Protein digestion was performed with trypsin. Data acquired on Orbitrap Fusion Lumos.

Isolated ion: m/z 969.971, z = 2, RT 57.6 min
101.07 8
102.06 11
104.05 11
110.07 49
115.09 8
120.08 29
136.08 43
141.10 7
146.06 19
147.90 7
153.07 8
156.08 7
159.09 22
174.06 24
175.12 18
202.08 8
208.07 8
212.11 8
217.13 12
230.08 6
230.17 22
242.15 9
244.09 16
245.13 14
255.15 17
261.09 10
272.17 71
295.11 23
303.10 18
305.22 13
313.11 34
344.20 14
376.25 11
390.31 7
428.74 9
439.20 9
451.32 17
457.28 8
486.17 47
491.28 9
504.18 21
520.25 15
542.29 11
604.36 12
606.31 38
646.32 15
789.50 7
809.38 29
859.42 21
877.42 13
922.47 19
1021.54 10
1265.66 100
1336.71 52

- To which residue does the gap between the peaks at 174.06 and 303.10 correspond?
  Observed difference: 129.04. Matching residue: glutamate (E). Residue mass: 129.04.

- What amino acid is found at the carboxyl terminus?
  The residue is arginine (R).

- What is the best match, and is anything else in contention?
  (+42.01)-MENSVAPFVLYSGTEPR
Probability correct: 0.99

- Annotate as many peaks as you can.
  175.12,y1
272.17,y2
646.32,y6
809.38,y7
922.47,y8
1021.54,y9
1265.66,y11
1336.71,y12
174.06,b1
303.10,b2
504.18,b4
255.15,y2-NH3
486.17,b4-H2O
146.06,a1
202.08,internal NS
217.13,internal PF-CO
244.09,internal EN
245.13,internal PF
457.28,internal PFVL
102.06,E immonium
104.05,M immonium
120.08,F immonium
136.08,Y immonium

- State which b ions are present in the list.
  b1, b2 and b4.

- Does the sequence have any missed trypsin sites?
  No missed sites.

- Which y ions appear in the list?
  y1, y2, y6, y7, y8, y9, y11 and y12.